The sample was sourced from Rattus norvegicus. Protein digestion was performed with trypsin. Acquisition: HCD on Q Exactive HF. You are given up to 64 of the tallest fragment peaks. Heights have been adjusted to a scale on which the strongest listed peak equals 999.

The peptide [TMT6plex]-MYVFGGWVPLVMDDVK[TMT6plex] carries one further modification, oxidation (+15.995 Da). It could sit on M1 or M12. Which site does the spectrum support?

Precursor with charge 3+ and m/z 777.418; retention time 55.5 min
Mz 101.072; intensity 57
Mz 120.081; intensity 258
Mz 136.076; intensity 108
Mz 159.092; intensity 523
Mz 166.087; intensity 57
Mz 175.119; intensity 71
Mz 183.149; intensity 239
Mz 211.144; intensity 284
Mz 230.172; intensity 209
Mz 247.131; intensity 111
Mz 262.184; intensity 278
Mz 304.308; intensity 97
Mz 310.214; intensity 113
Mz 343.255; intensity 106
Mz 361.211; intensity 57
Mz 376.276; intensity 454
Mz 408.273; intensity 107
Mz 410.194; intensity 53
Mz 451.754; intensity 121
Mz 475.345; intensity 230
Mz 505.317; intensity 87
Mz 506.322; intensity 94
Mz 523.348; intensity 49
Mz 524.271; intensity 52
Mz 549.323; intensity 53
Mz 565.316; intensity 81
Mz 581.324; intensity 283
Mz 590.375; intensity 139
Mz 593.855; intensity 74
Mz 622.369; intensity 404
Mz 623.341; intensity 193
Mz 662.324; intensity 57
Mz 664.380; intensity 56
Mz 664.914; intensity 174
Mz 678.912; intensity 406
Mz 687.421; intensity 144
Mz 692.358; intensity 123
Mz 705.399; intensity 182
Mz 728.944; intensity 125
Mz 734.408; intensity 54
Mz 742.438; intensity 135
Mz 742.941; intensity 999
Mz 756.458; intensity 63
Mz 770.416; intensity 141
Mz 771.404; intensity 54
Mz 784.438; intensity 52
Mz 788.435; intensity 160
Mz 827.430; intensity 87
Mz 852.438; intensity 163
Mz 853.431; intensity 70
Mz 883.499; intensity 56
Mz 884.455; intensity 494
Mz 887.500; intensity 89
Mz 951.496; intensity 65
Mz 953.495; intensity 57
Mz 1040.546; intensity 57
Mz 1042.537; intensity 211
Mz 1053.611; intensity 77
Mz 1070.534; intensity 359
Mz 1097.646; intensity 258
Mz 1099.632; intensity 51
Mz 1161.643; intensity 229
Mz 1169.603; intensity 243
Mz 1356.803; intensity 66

The modification sits at M12, so the peptide is [TMT6plex]-MYVFGGWVPLVM[Oxidation]DDVK[TMT6plex]. Compatible with y8 2+ at 581.324, b6 at 884.455 and b7 at 1070.534: M12. Not compatible: M1.

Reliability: high
Fragment ions:
376.276	y1
475.345	y2
590.375	y3
705.399	y4
852.438	y5
951.496	y6
1161.643	y8
581.324	y8 2+
361.211	b1
524.271	b2
623.341	b3
770.416	b4
827.430	b5
884.455	b6
1070.534	b7
1169.603	b8
788.435	y5-CH4SO
887.500	y6-CH4SO
1097.646	y8-CH4SO
549.323	y8-CH4SO 2+
1042.537	a7
183.149	PL-CO internal
211.144	PL internal
310.214	VPL internal
120.081	immonium F
136.076	immonium Y
159.092	immonium W
230.172	intact tag